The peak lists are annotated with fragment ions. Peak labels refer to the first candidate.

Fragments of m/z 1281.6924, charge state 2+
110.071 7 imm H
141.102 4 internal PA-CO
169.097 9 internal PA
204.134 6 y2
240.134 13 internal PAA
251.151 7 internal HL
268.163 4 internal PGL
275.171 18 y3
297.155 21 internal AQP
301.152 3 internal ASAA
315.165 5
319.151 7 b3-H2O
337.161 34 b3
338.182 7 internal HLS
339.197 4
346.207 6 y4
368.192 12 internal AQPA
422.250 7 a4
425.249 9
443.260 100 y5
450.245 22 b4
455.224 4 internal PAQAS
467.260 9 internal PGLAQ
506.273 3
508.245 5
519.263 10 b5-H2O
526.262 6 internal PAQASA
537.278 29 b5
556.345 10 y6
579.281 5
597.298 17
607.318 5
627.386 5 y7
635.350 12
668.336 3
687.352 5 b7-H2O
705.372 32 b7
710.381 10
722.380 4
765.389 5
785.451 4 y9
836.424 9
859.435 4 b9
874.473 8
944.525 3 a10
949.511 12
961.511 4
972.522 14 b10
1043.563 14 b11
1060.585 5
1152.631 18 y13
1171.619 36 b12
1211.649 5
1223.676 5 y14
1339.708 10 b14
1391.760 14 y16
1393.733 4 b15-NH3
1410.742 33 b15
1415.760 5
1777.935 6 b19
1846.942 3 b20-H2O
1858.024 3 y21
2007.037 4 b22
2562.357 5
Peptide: AQHLSPAPGLAQPAAPAQASAAIPAAGK
Estimated probability: 99%
Modified residues: none; Chemical formula: C113H184N34O34; Mass error: -0.5 ppm; Residues whose order the peaks leave open: A1-H3, P6-A7, P8-G9, P13-A14, P16-A19, S20-A21, G27-K28

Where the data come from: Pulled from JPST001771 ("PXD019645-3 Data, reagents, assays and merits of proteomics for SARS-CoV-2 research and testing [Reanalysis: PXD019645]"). Experimental condition: material: cells. Digestion: trypsin. Run on Orbitrap Fusion Lumos.